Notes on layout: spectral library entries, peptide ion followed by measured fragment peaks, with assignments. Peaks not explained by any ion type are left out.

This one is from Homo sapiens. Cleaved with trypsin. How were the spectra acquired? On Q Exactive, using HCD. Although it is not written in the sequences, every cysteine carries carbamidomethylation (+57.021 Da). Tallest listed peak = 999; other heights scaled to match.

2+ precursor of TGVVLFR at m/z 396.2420
120.081; 398 F immonium
131.082; 105 a2
159.077; 257 b2
171.150; 45 internal VV-CO
175.120; 137 y1
199.144; 29 internal VV
233.165; 162 internal LF-CO
258.145; 266 b3
261.160; 41 internal LF
305.160; 38 y2-NH3
322.187; 125 y2
435.272; 594 y3
534.341; 999 y4
633.408; 248 y5
690.429; 301 y6
Posterior probability: 99%